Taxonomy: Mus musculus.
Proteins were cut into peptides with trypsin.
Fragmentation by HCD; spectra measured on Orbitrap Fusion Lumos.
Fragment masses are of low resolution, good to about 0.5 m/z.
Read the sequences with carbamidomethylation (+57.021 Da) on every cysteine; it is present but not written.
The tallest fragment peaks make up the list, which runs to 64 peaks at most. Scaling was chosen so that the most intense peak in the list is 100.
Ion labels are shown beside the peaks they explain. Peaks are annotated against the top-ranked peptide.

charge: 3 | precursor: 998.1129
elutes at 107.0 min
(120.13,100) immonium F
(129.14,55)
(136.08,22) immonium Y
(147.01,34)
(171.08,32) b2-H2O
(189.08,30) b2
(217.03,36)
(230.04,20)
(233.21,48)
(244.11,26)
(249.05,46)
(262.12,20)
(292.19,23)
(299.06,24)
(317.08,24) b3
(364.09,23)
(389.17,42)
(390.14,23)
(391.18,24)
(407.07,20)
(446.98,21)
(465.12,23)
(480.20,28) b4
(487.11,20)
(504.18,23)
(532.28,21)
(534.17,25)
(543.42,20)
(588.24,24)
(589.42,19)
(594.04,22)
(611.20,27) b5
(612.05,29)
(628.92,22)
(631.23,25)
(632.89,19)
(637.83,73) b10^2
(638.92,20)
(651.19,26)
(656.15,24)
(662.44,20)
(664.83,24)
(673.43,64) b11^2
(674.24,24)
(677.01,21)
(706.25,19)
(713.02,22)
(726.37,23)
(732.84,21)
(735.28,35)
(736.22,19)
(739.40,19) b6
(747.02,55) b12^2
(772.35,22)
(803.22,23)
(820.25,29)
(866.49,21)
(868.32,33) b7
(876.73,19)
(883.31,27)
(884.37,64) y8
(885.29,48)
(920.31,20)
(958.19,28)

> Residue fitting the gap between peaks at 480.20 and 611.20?
With a residue mass of 131.04, methionine (M) matches the gap of 131.00.

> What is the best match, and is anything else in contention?
* STQYMKEYQDAFLFNELKGETM[+15.9949]DTS: very strong, 99%

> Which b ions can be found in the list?
b2, b3, b4, b5, b6, b7, b10, b11 and b12.

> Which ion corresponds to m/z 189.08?
That's b2 at m/z 189.08, in other words the first 2 residues (ST), charge 1+.